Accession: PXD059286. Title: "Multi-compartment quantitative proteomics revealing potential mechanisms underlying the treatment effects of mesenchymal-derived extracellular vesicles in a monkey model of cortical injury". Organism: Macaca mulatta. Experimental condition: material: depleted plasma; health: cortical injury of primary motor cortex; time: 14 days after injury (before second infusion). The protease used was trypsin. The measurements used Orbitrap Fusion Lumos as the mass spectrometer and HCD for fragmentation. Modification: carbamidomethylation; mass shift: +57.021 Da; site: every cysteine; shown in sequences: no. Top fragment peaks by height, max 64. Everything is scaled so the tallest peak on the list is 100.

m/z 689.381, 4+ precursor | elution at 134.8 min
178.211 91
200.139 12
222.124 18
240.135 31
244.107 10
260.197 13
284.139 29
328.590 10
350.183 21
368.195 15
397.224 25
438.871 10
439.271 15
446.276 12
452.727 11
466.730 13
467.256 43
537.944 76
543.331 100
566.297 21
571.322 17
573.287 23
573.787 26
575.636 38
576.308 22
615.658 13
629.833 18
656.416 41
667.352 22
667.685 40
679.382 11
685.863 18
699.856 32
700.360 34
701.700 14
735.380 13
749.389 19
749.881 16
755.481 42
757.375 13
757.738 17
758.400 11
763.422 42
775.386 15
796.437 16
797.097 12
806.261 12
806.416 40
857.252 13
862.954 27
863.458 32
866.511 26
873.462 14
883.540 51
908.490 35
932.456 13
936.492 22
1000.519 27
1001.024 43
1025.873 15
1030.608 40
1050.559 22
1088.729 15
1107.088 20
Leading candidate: [-17.0265]-QKQVPAHARDFHVNLFQVLPWLK
Confidence: confident, 99%
Other possibilities: none
Modifications: cyclisation to pyroglutamate on the N-terminus
Formula: C131H196N36O30
Share of listed intensity explained: 63%
Bond coverage: 13 of 22
Neutral mass: 2753.495 Da
Order not fixed by the main ion series: Q1-K2, P5-H12, L22-K23
Fragment assignments: 543.331 -> y4, 537.944 -> b14+++, 883.540 -> y7, 1001.024 -> b17++ iso1, 467.256 -> b4, 755.481 -> y6, 763.422 -> y19+++, 656.416 -> y5, 667.685 -> b17+++ iso1, 1030.608 -> y8, 806.416 -> b14++, 575.636 -> b15+++, 700.360 -> b18+++, 699.856 -> b12++, 863.458 -> b15++ iso1, 240.135 -> b2, 284.139 -> internal PW, 862.954 -> b15++, 1000.519 -> b17++, 866.511 -> y7-NH3, 397.224 -> internal LPW, 936.492 -> b16++, 667.352 -> b17+++, 350.183 -> b3-H2O, 749.389 -> b13++, 222.124 -> b2-H2O, 796.437 -> y20+++, 368.195 -> b3, 260.197 -> y2, 446.276 -> y3